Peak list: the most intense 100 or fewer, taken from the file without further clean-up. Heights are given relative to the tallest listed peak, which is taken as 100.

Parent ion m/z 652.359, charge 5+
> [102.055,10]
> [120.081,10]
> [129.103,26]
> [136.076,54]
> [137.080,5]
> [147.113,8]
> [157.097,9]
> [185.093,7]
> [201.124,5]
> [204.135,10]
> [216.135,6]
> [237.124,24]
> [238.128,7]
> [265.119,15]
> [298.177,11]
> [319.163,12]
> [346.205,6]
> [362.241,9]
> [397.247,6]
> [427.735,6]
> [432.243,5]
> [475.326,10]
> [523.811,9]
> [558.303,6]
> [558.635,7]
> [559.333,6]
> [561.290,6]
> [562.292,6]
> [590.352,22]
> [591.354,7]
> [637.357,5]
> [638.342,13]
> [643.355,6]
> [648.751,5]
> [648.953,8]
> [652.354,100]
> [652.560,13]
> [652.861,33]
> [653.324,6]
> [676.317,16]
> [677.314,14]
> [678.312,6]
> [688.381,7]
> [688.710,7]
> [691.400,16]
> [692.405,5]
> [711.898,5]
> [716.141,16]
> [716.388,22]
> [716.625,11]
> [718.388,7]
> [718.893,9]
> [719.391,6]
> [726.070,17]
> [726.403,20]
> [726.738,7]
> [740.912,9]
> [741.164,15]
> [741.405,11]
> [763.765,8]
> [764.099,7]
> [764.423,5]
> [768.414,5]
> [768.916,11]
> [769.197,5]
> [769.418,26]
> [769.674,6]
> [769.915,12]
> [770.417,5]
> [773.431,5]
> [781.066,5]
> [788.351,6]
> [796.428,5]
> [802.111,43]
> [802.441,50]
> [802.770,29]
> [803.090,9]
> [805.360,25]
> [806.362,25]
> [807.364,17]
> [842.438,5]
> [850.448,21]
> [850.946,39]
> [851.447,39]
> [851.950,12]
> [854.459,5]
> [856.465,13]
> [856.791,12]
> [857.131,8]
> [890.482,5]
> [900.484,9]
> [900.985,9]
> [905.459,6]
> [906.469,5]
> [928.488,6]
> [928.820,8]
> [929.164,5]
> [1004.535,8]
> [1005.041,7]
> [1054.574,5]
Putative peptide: SPIVFEKRPPQDSTNRPLLLDYTDISKK
ID confidence: 99%
Next best: none
Calculated monoisotopic mass: 3256.7456 Da
Intensity explained: 37%
Backbone bonds with an ion: 13 of 27
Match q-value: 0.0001
Protein: RNase L inhibitor (MMP0382, Q6M089)
Position in protein: 322-349
Protein's organism: Methanococcus maripaludis
Matched peaks: E immonium at 102.06, F immonium at 120.08, y1-H2O at 129.10, Y immonium at 136.08, Y immonium M+1 at 137.08, y1 at 147.11, a2 at 157.10, b2 at 185.09, b3 at 298.18, y6^2 at 346.21, y3 at 362.24, b4 at 397.25, y7^2 at 427.74, y4 at 475.33, y5 at 590.35, y5 M+1 at 591.35, prec-H2O^5 at 648.75, prec-NH3^5 at 648.95, b18^3 at 688.38, b18^3 M+1 at 688.71, y6 at 691.40, y6 M+1 at 692.41, b19^3 at 726.07, b19^3 M+1 at 726.40, b19^3 M+2 at 726.74, b13^2 at 741.41, b20^3 at 763.77, b20^3 M+1 at 764.10, b21^3 at 802.11, b21^3 M+1 at 802.44, b21^3 M+2 at 802.77, y7 at 854.46, b22^3 at 856.47, b24^3 at 928.49, b24^3 M+1 at 928.82
Looks chimeric with: TYVGKKPEKLEFDYVEDEIDGK, 4+, precursor 651.33. Ions: y2 at 204.14, b2 at 265.12, y3 at 319.16, y5 at 561.29, y6 at 676.32, y7 at 805.36

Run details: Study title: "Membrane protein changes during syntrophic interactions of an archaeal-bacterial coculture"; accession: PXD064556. The study's record names Nitratidesulfovibrio vulgaris str. Hildenborough and Methanococcus maripaludis S2. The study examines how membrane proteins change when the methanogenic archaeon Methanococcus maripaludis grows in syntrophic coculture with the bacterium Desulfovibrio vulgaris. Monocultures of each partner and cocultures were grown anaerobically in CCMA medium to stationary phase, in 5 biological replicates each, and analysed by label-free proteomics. Sample details: treatment: monoculture; material: whole cells; medium: CCMA medium, anaerobic, 37 °C; time: stationary phase. Digestion: trypsin. Instrument: Orbitrap Exploris 480, HCD.